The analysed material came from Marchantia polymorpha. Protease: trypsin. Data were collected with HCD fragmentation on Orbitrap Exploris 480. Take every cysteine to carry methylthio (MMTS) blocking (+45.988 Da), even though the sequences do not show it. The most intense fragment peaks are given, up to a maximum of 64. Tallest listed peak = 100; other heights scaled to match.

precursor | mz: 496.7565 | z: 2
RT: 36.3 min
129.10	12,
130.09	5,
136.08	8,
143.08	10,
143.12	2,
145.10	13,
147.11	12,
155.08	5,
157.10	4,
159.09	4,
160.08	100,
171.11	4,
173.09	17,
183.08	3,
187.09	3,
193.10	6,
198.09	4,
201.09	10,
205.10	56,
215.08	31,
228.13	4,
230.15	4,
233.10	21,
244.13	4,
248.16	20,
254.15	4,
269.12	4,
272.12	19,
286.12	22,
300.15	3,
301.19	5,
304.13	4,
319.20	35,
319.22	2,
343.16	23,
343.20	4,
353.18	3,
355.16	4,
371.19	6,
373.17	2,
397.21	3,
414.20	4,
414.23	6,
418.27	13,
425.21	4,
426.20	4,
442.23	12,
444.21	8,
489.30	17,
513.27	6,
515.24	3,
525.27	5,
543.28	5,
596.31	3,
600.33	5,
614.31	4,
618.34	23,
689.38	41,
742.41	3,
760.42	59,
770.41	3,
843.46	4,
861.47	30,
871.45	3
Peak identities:
147.11,y1
248.16,y2
319.20,y3
418.27,y4
489.30,y5
618.34,y6
689.38,y7
760.42,y8
861.47,y9
233.10,b2
304.13,b3
129.10,y1-H2O
130.09,y1-NH3
230.15,y2-H2O
301.19,y3-H2O
600.33,y6-H2O
742.41,y8-H2O
843.46,y9-H2O
215.08,b2-H2O
286.12,b3-H2O
205.10,a2
143.08,AA internal
143.12,AV-CO internal
145.10,TA-CO internal
155.08,TA-H2O internal
171.11,AV internal
173.09,TA internal
183.08,AE-H2O internal
201.09,AE internal
244.13,TAA internal
272.12,AAE internal
300.15,EAV internal
343.16,AAEA internal
343.20,AVAT internal
371.19,AEAV internal
373.17,TAAE internal
Proposed peptide: MTAAEAVATK
Confidence in the match: 99%
Formula: C41H73N11O15S | Monoisotopic mass: 991.5008 Da | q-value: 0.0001 | Order not shown by the fragments: none